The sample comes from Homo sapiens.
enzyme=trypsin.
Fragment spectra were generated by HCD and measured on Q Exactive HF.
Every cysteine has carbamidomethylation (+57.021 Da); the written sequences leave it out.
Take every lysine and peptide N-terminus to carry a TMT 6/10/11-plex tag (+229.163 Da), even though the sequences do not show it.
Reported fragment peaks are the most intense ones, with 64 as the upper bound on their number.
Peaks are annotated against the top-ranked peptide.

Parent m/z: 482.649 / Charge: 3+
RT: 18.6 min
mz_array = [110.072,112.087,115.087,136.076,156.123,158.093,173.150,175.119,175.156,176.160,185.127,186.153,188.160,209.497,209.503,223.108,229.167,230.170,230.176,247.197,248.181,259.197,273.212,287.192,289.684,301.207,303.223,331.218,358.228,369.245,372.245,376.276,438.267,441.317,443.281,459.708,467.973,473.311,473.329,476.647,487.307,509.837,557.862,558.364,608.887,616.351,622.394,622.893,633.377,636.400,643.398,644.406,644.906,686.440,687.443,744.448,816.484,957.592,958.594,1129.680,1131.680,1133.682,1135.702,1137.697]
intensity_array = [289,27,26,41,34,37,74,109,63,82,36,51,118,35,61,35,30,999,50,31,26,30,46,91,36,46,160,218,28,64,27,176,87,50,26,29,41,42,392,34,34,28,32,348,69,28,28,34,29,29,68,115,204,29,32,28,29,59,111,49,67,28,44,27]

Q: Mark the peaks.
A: {"230.170": "intact tag", "473.329": "y2", "558.364": "y6^2+", "331.218": "b1", "376.276": "y1", "303.223": "a1", "643.398": "internal-PSTK", "487.307": "b5^2+", "476.647": "parent-H2O^3+", "616.351": "b4", "509.837": "y5^2+"}

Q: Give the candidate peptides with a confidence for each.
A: TPSTKPK [high, 98%]

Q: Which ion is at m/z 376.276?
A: The annotation at m/z 376.276 is y1, which stands for the last residue (K), charge 1+.

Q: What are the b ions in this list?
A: b1, b4 and b5.